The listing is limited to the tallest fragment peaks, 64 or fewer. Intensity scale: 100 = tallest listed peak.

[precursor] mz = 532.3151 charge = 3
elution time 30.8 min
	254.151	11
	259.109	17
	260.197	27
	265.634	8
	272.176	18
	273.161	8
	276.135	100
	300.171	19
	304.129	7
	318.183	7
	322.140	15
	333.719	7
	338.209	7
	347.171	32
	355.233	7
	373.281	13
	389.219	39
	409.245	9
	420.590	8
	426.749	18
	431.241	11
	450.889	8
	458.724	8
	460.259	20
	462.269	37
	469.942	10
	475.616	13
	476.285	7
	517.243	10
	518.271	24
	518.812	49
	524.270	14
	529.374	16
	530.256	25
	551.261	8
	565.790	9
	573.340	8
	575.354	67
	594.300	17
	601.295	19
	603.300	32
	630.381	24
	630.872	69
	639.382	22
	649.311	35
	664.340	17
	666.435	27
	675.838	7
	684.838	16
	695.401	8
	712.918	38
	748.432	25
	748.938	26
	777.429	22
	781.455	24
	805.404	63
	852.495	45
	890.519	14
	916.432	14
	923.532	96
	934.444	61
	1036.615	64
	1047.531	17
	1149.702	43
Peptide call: VAFQLLAADHGVILK
Estimated confidence: 99%
Mods: none; Error: -0.5 ppm; Bond coverage: 12 of 14; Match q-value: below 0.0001; Protein: Adenylate cyclase (MXAN_3956, Q1D5D7)
Peak assignments:
	254.151	11 unassigned
	259.109	17 unassigned
	260.197	27 y2
	265.634	8 unassigned
	272.176	18 unassigned
	273.161	8 unassigned
	276.135	100 int(FQ)
	300.171	19 b3-H2O
	304.129	7 unassigned
	318.183	7 b3
	322.140	15 unassigned
	333.719	7 y6++
	338.209	7 unassigned
	347.171	32 int(AFQ)
	355.233	7 int(QLL)
	373.281	13 y3
	389.219	39 int(FQL)
	409.245	9 unassigned
	420.590	8 unassigned
	426.749	18 y8++
	431.241	11 unassigned
	450.889	8 unassigned
	458.724	8 unassigned
	460.259	20 int(AFQL)
	462.269	37 y9++
	469.942	10 unassigned
	475.616	13 y13+++
	476.285	7 unassigned
	517.243	10 unassigned
	518.271	24 unassigned
	518.812	49 y10++
	524.270	14 unassigned
	529.374	16 y5
	530.256	25 unassigned
	551.261	8 unassigned
	565.790	9 unassigned
	573.340	8 unassigned
	575.354	67 y11++
	594.300	17 unassigned
	601.295	19 unassigned
	603.300	32 unassigned
	630.381	24 y12-H2O++
	630.872	69 y12-NH3++
	639.382	22 y12++
	649.311	35 unassigned
	664.340	17 unassigned
	666.435	27 y6
	675.838	7 unassigned
	684.838	16 unassigned
	695.401	8 unassigned
	712.918	38 y13++
	748.432	25 y14++
	748.938	26 y14++ 13C
	777.429	22 unassigned
	781.455	24 y7
	805.404	63 unassigned
	852.495	45 y8
	890.519	14 unassigned
	916.432	14 unassigned
	923.532	96 y9
	934.444	61 unassigned
	1036.615	64 y10
	1047.531	17 unassigned
	1149.702	43 y11

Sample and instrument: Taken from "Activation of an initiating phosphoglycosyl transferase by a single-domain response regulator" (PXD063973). Sample species: Myxococcus xanthus DK 1622. Conditions of this sample: strain: DK1622 background; material: cells. Enzyme used for proteolysis: trypsin. Acquisition details: instrument Orbitrap Exploris 480, fragmentation HCD.